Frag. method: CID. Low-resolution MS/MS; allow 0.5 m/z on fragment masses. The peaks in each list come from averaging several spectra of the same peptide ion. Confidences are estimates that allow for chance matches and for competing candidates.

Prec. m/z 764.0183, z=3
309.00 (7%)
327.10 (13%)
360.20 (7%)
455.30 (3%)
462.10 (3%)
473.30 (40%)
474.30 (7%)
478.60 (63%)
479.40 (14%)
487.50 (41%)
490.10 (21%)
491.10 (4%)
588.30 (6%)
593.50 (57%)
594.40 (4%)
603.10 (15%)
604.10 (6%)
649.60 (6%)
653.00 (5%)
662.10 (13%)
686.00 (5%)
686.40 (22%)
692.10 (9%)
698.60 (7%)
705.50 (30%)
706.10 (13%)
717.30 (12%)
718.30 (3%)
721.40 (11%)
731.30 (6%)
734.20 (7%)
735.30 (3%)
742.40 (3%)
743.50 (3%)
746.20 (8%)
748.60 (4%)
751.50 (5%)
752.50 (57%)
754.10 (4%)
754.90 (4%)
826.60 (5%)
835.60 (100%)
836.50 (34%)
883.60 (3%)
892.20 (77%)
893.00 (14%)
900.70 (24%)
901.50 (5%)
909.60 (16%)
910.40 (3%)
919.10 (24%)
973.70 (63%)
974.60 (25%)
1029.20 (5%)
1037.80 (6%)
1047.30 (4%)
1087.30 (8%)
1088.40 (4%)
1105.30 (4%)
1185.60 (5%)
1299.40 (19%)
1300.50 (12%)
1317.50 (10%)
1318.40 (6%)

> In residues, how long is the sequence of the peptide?
Length: 19 residues.

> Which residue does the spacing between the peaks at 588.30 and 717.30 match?
Delta = 129.00; match: glutamate (E) (residue mass 129.04).

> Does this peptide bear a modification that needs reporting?
No, nothing to report.

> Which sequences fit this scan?
ESQYLMESHPDQKEDIGQR
Match confidence: firm, 99%

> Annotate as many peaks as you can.
ion	m/z
y3	360.20
y4	473.30
y5	588.30
y6	717.30
y8^2	487.50
y10^2	593.50
y11^2	662.10
y12^2	705.50
y14^2	835.60
y15^2	892.20
y17^2	1037.80
y17^3	692.10
y18^3	721.40
b6	752.50
b11	1317.50
b15^2	909.60
y4-18	455.30
b3-18	327.10
b15-18^2	900.70
y17-18^3 or y17-17^3	686.40
y8 or y16^2	973.70
y4 iso1	474.30
y6 iso1	718.30
b11 iso1	1318.40

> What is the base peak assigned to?
The ion at m/z 835.60 is y14^2, corresponding to the last 14 residues (MESHPDQKEDIGQR), charge 2+.

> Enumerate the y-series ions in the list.
y3, y4, y5, y6, y8, y10, y11, y12, y14, y15, y17 and y18.

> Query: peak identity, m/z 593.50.
Peak m/z 593.50 -> y10^2: the last 10 residues (PDQKEDIGQR), charge 2+.